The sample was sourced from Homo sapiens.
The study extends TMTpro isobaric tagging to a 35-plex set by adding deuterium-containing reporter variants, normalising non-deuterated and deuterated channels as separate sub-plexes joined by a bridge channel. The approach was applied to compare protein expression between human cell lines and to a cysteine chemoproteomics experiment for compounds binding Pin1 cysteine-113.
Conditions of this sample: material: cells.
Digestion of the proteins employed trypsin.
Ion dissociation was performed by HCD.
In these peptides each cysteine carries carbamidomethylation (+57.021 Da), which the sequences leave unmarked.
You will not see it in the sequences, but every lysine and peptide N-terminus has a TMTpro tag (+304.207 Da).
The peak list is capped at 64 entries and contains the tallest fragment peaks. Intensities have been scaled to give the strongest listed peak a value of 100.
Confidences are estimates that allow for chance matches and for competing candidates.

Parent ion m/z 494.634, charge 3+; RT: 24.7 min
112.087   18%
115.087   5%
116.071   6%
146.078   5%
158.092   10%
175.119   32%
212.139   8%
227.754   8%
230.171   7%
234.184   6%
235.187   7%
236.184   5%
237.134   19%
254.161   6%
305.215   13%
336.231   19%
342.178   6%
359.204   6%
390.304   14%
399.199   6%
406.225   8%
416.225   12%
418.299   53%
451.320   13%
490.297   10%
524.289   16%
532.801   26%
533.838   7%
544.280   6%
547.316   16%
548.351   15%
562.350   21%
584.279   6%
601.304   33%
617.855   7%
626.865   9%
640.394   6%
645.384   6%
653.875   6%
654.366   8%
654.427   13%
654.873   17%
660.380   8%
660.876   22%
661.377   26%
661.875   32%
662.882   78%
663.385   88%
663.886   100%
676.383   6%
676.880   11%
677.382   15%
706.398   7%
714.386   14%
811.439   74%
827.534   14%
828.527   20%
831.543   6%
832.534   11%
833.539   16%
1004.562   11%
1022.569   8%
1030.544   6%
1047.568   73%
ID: IPRPLGQGPSR
Confidence: very high
Next best: none close
Calculated monoisotopic mass: 1480.8799 Da; Explained intensity: 42%; Bonds covered: 8 of 10; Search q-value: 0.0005; Taxon: Homo sapiens; Order not fixed by the main ion series: P2-R3, P9-S10
Peak annotations: 112.087 is imm R-NH3 | 158.092 is y1-NH3 | 175.119 is y1 | 305.215 is whole tag | 336.231 is b3^2+ | 342.178 is y3-NH3 | 359.204 is y3 | 390.304 is a1 | 399.199 is y4-NH3 | 406.225 is y8^2+ | 416.225 is y4 | 418.299 is b1 | 524.289 is y10-NH3^2+ | 532.801 is y10^2+ | 533.838 is b7^2+ | 544.280 is y5 | 562.350 is b8^2+ | 584.279 is y6-NH3 | 601.304 is y6 | 645.384 is b10-H2O^2+ | 654.427 is b3-NH3 | 714.386 is y7 | 811.439 is y8 | 1047.568 is y10-NH3